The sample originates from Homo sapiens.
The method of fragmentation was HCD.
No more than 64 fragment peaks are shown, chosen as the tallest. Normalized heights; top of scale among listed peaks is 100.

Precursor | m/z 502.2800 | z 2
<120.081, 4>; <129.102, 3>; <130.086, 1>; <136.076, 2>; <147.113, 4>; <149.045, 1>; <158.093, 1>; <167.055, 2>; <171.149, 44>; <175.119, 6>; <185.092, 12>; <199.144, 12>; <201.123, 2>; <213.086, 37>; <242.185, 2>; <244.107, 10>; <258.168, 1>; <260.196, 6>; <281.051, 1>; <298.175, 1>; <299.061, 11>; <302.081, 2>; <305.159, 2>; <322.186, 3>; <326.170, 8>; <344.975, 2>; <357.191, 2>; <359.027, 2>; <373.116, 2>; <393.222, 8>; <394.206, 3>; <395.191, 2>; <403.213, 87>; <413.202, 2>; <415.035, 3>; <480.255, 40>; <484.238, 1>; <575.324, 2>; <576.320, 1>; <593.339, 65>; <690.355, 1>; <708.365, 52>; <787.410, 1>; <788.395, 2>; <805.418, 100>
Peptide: VVPDISAFR - 0.99
Calculated mass: 1002.5498 Da | Matched intensity: 89% | Organism: Homo sapiens
Peak identities: [(175.119, "y1"), (322.186, "y2"), (393.222, "y3"), (480.255, "y4"), (593.339, "y5"), (708.365, "y6"), (805.418, "y7"), (403.213, "y7²⁺"), (199.144, "b2"), (158.093, "y1-NH3"), (305.159, "y2-NH3"), (575.324, "y5-H2O"), (690.355, "y6-H2O"), (787.410, "y7-H2O"), (788.395, "y7-NH3"), (394.206, "y7-H2O²⁺"), (171.149, "a2"), (185.092, "internal PD-CO"), (201.123, "internal IS"), (213.086, "internal PD"), (326.170, "internal PDI"), (413.202, "internal PDIS"), (484.238, "internal PDISA"), (120.081, "imm F")]